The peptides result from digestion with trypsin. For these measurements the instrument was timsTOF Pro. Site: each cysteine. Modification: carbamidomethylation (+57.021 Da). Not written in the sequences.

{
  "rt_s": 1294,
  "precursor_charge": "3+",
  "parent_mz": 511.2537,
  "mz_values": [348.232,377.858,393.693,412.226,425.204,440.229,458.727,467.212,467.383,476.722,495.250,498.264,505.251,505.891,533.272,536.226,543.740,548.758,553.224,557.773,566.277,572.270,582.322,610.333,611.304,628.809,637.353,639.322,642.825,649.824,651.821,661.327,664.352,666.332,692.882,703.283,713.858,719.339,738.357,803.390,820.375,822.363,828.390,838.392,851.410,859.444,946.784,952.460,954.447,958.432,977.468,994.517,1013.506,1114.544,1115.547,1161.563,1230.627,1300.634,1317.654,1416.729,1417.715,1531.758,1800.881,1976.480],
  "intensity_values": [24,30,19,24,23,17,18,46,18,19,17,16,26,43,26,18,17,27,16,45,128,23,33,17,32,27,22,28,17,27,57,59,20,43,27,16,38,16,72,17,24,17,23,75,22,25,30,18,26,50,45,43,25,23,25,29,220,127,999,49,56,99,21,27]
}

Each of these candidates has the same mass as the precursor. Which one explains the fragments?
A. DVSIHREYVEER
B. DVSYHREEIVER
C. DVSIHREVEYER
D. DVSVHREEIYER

D.

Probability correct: 99%
Explained peaks:
* 476.722 = b8++
* 505.251 = parent-H2O+++
* 533.272 = b9++
* 557.773 = y8-NH3++
* 566.277 = y8++
* 820.375 = y6-H2O
* 838.392 = y6
* 952.460 = b8
* 977.468 = y7-NH3
* 1114.544 = y8-NH3
* 1115.547 = y8-NH3 isotope
* 1230.627 = y9
* 1300.634 = y10-NH3
* 1317.654 = y10
* 1416.729 = y11
* 1531.758 = parent